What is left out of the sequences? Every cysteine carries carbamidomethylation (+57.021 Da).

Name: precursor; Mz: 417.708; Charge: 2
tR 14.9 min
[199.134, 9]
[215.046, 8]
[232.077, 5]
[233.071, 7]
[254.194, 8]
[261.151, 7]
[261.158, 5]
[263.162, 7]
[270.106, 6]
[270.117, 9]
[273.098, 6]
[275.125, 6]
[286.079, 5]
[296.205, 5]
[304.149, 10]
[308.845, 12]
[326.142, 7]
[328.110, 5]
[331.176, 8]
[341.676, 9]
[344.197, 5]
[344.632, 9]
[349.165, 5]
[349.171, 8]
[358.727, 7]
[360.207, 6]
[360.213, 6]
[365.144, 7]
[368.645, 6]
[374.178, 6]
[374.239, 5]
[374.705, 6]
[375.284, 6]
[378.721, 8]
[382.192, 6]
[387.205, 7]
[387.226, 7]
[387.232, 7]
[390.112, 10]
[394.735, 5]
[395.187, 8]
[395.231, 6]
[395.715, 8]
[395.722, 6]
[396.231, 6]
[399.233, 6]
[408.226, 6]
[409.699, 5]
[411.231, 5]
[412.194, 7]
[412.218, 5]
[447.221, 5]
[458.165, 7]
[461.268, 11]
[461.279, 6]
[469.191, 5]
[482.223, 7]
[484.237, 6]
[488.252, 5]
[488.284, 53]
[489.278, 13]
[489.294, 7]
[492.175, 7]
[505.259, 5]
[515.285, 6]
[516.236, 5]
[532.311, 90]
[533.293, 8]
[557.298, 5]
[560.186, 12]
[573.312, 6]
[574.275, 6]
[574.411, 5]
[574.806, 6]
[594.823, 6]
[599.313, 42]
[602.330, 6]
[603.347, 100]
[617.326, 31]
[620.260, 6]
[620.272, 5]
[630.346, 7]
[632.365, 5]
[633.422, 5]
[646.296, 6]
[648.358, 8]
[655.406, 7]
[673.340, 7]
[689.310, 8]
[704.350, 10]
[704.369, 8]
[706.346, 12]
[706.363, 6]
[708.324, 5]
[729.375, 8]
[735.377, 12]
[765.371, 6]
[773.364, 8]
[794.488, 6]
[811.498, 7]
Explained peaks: 232.077 b2, 261.158 y3, 374.239 y4, 382.192 y8²⁺, 461.268 y5, 515.285 y6-NH3, 532.311 y6, 574.275 b6, 603.347 y7
ID: ACAASIGGK - high
Molecular formula: C33H59N11O12S
Calculated mass: 833.4065 Da
Explained intensity: 24%
Backbone bonds with an ion: 6 of 8
Species: Candidatus Lokiarchaeum
Order taken from the database: G7-K9

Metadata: The material is from Candidatus Lokiarchaeum ossiferum. Digestion protease: trypsin. Source instrument: timsTOF HT.